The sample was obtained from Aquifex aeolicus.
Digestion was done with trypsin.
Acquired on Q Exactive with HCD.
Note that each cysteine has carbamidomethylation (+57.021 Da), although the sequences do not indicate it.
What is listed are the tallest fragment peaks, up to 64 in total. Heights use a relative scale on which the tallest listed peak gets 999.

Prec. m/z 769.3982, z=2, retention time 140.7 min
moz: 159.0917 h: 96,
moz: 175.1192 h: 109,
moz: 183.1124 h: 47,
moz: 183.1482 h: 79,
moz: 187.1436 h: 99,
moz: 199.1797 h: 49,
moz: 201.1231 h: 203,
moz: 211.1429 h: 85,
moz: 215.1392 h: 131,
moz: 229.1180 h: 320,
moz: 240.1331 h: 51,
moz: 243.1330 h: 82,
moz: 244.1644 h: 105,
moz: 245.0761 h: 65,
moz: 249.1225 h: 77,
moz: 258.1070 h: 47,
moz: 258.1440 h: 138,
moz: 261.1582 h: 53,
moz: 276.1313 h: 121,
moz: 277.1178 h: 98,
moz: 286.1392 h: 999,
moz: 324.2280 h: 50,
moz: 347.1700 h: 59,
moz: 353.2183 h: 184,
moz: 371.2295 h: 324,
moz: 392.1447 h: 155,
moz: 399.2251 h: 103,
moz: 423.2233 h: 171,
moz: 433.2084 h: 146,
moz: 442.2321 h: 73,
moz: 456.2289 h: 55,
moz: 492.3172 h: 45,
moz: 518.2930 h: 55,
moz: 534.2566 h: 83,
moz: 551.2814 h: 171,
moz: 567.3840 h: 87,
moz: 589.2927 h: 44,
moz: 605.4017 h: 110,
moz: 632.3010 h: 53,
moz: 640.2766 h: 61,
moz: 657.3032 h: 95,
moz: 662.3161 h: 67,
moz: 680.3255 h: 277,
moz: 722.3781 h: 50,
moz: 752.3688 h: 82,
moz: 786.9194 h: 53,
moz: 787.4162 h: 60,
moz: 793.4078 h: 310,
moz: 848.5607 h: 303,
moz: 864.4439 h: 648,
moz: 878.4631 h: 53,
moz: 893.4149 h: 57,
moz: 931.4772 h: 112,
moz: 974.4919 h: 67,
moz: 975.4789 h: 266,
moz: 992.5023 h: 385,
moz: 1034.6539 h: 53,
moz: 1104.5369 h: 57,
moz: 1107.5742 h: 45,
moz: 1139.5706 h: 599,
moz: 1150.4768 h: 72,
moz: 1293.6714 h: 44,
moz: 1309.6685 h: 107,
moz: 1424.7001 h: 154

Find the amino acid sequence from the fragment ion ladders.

For the precursor at m/z 769.3982 in charge state 2+, the neutral mass is 1536.782 Da.

We read the y series from the C-terminus, starting from water plus a proton (19.018):
y(n) 423.2233: +404.2055 = a gap of unknown composition
y(n) 551.2814: +128.0581 = Q
y(n) 680.3255: +129.0441 = E
y(n) 793.4078: +113.0823 = L/I
y(n) 864.4439: +71.0361 = A
y(n) 992.5023: +128.0584 = Q
y(n) 1139.5706: +147.0683 = F
y(n) 1309.6685: +170.0979 = a mass that would fit A + V, or G + L/I
y(n) 1424.7001: +115.0316 = D
Difference between MH+ and the last y ion: 113.09 = L/I

The b-ion series, read from the N-terminus, with a start of 1.007 (one proton):
b2 229.1180: +228.1107 = a mass that would fit D + L/I, or E + V, or M + P
b3 286.1392: +57.0212 = G
b4 399.2251: +113.0859 = L/I

That gives LDGLFQALEQ[gap 404.2055]; these steps do not settle the rest. Leu and Ile weigh the same, so both are written L.

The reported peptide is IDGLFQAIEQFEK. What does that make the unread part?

The gap of 404.2055 is FEK, calculated 404.206.
Whole peptide: calculated 1536.782 Da, measured 1536.782.

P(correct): 99%
Fragment ions: 423.2233 = y3 | 551.2814 = y4 | 680.3255 = y5 | 793.4078 = y6 | 864.4439 = y7 | 992.5023 = y8 | 1139.5706 = y9 | 1309.6685 = y11 | 1424.7001 = y12 | 229.1180 = b2 | 286.1392 = b3 | 399.2251 = b4 | 534.2566 = y4-NH3 | 662.3161 = y5-H2O | 974.4919 = y8-H2O | 975.4789 = y8-NH3 | 201.1231 = a2 | 258.1440 = a3 | 371.2295 = a4 | 215.1392 = int. IE-CO | 243.1330 = int. IE | 249.1225 = int. FE-CO | 258.1070 = int. EQ | 261.1582 = int. LF | 276.1313 = int. FQ | 277.1178 = int. FE | 347.1700 = int. FQA | 433.2084 = int. DGLF | 442.2321 = int. QAIE